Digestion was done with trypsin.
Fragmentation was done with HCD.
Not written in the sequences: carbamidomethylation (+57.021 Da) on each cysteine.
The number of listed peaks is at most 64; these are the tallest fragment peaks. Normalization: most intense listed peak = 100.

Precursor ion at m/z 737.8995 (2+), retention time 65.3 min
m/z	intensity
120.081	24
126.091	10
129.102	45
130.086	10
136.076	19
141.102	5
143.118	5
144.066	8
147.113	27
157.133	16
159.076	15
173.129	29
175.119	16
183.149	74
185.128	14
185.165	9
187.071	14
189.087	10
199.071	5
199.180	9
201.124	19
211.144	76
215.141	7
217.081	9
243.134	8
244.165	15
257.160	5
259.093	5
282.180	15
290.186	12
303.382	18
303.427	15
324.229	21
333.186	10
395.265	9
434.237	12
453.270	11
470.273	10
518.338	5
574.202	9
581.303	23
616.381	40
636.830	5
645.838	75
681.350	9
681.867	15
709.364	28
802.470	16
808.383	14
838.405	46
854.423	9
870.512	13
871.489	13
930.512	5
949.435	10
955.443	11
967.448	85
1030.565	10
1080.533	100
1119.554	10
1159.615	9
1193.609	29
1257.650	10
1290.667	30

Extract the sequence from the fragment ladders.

Precursor m/z 737.8995 at 2+ works out to 1473.784 Da neutral mass.

y series, read from the C-terminus, starting from water plus a proton (19.018):
y1 175.119: +156.101 = R
y3 333.186: +158.067 = a gap that may be A + S, or G + T (this step gives no order)
y4 434.237: +101.051 = T
y5 581.303: +147.066 = F
y6 709.364: +128.061 = Q
y7 838.405: +129.041 = E
y8 967.448: +129.043 = E
y9 1080.533: +113.085 = L/I
y10 1193.609: +113.076 = L/I
y11 1290.667: +97.058 = P
Taking the last y ion from MH+ leaves 184.12 = a gap that may be A + L/I (this step gives no order)

b series read N-terminus first; origin at a proton (1.007):
b2 185.128: +184.121 = a gap that may be A + L/I (this step gives no order)
b3 282.180: +97.052 = P
b4 395.265: +113.085 = L/I

What the steps support is [gap 184.121]PLLEEQFT[gap 158.067]R; they leave the rest open. Each L may be isoleucine.

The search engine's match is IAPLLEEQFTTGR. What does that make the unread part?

The gap of 184.121 is IA, calculated 184.121.
The gap of 158.067 is TG, calculated 158.069.
The peptide's calculated mass is 1473.783 Da.

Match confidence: near certain, 99%
Annotation:
* 120.08 = Imm-F
* 157.13 = a2
* 159.08 = internal TG
* 175.12 = y1
* 183.15 = internal PL-CO
* 185.13 = b2
* 211.14 = internal PL
* 215.14 = internal LE-CO
* 243.13 = internal LE
* 259.09 = internal EE
* 282.18 = b3
* 324.23 = internal PLL
* 333.19 = y3
* 395.27 = b4
* 434.24 = y4
* 453.27 = internal PLLE
* 581.30 = y5
* 636.83 = y11-H2O^2
* 645.84 = y11^2
* 681.35 = y12^2
* 709.36 = y6
* 838.41 = y7
* 949.44 = y8-H2O
* 967.45 = y8
* 1080.53 = y9
* 1193.61 = y10
* 1290.67 = y11